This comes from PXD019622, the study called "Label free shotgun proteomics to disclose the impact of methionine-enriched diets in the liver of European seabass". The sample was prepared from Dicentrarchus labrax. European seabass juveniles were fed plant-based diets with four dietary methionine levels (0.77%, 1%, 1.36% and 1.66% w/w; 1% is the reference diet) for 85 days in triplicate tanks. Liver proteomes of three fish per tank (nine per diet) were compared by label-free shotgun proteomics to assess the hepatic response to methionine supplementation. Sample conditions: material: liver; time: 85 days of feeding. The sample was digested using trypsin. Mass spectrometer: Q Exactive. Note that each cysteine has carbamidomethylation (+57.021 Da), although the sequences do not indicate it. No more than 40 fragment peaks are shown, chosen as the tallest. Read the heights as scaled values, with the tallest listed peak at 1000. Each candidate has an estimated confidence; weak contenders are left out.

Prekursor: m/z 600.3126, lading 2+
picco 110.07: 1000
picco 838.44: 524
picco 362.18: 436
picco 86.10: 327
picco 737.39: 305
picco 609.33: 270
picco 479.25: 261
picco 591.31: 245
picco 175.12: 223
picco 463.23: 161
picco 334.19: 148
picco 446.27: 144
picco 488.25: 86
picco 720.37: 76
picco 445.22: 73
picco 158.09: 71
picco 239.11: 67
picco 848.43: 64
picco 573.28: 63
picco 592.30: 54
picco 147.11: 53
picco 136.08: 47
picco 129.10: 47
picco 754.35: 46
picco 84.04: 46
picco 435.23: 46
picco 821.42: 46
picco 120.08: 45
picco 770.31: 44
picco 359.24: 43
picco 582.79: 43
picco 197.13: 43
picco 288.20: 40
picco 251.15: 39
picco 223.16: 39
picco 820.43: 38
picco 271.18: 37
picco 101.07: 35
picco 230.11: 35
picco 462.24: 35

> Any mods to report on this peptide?
Yes, record cyclisation to pyroglutamate on the N-terminus.

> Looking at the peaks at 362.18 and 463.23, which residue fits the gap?
The interval measures 101.05 and matches threonine (T), residue mass 101.05.

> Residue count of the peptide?
Peptide length = 10 residues.

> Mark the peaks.
a1 = 84.04 | immonium L/I = 86.10 | immonium Q = 101.07 | immonium H = 110.07 | immonium Y = 136.08 | y1-NH3 = 158.09 | y1 = 175.12 | a2 = 197.13 | internal-IH-CO = 223.16 | internal-TQ = 230.11 | internal-HT = 239.11 | internal-IH = 251.15 | y2-NH3 = 271.18 | y2 = 288.20 | a3 = 334.19 | y3 = 359.24 | b3 = 362.18 | a4 = 435.23 | b4-H2O = 445.22 | y4 = 446.27 | b4 = 463.23 | y8-H2O^2 = 479.25 | y8^2 = 488.25 | b5-H2O = 573.28 | p-H2O^2 = 591.31 | y5 = 609.33 | y6-NH3 = 720.37 | y6 = 737.39 | b6 = 754.35 | y7-H2O = 820.43 | y7-NH3 = 821.42 | y7 = 838.44

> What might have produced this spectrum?
#1 (-17.03)-QIHTQYSALR	near certain, 99%

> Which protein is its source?
4-hydroxyphenylpyruvate dioxygenase (hpda, A0A8C4GVK9), residues 217 to 226.

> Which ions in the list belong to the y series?
y1, y2, y3, y4, y5, y6, y7 and y8.

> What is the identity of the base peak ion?
m/z 110.07 is assigned as immonium H, that is, the immonium ion of histidine.